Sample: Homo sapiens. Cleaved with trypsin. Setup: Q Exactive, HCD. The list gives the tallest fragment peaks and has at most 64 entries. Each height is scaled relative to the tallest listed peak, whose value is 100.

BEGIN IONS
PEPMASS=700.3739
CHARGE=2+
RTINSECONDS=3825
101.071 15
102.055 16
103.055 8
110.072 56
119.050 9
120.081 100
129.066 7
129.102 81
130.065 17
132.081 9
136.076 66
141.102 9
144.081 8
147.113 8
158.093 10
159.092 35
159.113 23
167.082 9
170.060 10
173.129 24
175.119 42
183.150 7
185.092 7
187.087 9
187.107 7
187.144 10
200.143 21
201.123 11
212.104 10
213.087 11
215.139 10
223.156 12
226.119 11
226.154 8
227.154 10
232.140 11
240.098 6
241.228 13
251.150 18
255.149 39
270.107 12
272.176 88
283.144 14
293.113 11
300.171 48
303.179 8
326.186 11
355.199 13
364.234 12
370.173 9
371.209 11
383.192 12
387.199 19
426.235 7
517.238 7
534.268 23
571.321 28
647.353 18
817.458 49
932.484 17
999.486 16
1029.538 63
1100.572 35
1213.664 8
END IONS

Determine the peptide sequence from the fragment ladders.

Precursor record: m/z 700.3739 | charge 2+ | neutral mass 1398.733 Da.

With water plus a proton (19.018) as the starting point, the y ladder from the C-terminus reads:
y1 175.119: +156.101 = R
y3 387.199: +212.080 = tentatively D + P, order unknown
y4 534.268: +147.069 = F
y5 647.353: +113.085 = L/I
y7 817.458: +170.105 = tentatively A + V, or G + L/I, order unknown
y8 932.484: +115.026 = D
y9 1029.538: +97.054 = P
y10 1100.572: +71.034 = A
y11 1213.664: +113.092 = L/I
What is left from the last y ion to MH+: 186.08 = W

b series from the N-terminal end, starting value H+ (1.007):
b2 300.171: +299.164 = tentatively L/I + W, order unknown
b3 371.209: +71.038 = A

The steps fix WLAPD[gap 170.105]LF[gap 212.080]R, where a mass stands for residues that they leave open. Leu and Ile weigh the same, so both are written L.

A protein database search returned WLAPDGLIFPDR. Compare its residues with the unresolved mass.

170.105 Da is GL, whose residues add up to 170.106.
212.080 Da is PD, whose residues add up to 212.080.
Total: 1398.730 Da calculated, 1398.733 Da from the precursor.

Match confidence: firm, 99%
Fragment ions: 120.081 Imm-F; 158.093 y1-NH3; 159.092 Imm-W; 175.119 y1; 185.092 internal PD-CO; 213.087 internal PD; 270.107 internal PDG; 272.176 a2; 300.171 b2; 370.173 y3-NH3; 371.209 b3; 383.192 internal PDGL; 387.199 y3; 517.238 y4-NH3; 534.268 y4; 647.353 y5; 817.458 y7; 932.484 y8; 1029.538 y9; 1100.572 y10; 1213.664 y11